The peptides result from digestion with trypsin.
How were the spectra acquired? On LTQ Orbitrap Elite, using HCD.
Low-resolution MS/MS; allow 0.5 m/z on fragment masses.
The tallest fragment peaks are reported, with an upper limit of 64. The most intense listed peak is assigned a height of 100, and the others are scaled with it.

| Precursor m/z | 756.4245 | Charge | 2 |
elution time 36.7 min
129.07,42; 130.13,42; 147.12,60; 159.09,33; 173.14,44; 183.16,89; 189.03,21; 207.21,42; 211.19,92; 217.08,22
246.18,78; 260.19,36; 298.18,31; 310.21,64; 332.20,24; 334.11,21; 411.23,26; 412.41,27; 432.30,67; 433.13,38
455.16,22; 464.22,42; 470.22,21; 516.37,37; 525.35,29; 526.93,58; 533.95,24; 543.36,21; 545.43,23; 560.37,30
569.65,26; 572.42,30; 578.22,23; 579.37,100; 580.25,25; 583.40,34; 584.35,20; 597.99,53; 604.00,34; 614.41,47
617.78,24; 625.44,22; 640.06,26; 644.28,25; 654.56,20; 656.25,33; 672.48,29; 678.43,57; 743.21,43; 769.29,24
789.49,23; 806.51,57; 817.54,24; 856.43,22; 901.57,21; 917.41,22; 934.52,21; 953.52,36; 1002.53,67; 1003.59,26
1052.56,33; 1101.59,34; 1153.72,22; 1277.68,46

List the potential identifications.
SLPLVTNDKGQVLGA
Confidence: very strong, 99%

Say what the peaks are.
y2 (147.12); y3 (260.19); y7 (672.48); y9 (901.57); y10 (1002.53); y11 (1101.59); y13++ (656.25); b3 (298.18); b4 (411.23); b11 (1153.72); y2-H2O (129.07); y5-NH3 (470.22); b2-H2O (183.16); a2 (173.14); y10 iso1 (1003.59)

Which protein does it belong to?
Extracellular solute-binding protein family 1 (Ccel_2112, B8I424, Ruminiclostridium cellulolyticum), residues 153 to 167.